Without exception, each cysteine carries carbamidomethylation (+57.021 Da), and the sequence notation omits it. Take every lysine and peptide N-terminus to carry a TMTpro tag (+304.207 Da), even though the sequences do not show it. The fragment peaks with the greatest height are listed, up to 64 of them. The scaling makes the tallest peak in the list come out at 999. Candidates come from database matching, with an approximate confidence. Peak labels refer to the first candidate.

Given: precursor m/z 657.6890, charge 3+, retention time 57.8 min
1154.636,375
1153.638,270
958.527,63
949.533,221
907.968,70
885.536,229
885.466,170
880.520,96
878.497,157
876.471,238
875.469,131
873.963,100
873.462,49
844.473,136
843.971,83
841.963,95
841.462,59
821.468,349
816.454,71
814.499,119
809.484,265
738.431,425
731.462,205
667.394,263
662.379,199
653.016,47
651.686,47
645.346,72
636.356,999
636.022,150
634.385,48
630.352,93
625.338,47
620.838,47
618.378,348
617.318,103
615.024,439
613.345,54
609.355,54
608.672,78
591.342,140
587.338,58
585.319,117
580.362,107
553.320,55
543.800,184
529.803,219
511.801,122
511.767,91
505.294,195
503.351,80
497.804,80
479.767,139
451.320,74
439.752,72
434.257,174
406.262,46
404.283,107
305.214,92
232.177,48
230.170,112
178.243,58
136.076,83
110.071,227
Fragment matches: [(580.362, "y2 +KE"), (667.394, "y3 +S"), (738.431, "y4 +A"), (885.466, "y5 +M(+15.99)"), (511.767, "y6²⁺ +H"), (404.283, "b1 +V"), (503.351, "b2 +V"), (618.378, "b3 +D"), (731.462, "b4 +L"), (878.497, "b5 +M(+15.99)"), (949.533, "b6 +A"), (543.800, "b7²⁺ +H"), (617.318, "b8²⁺ +M(+15.99)"), (821.468, "y5-CH4SO"), (958.527, "y6-CH4SO"), (479.767, "y6-CH4SO²⁺"), (814.499, "b5-CH4SO"), (885.536, "b6-CH4SO"), (636.356, "parent-CH4SO³⁺"), (651.686, "parent-H2O³⁺"), (110.071, "imm. H"), (305.214, "tag ion")]
Top hit: VVDLM(+15.99)AHM(+15.99)ASKE
P(correct): 99%
PTMs: oxidation on M5 and oxidation on M8
Molecular formula: C72[13C]14H145N17[15N]4O26S2
Calculated monoisotopic mass: 1970.0462 Da
Precursor error: -0.5 ppm
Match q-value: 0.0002
Protein's organism: Homo sapiens
Neutral mass: 1970.045 Da
Order not fixed by the main ion series: K11-E12

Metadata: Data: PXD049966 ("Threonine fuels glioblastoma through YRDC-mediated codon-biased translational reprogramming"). Species of origin: Homo sapiens. The protease used was trypsin. The peptide ions were fragmented by HCD; the mass spectrometer was Orbitrap Fusion Lumos.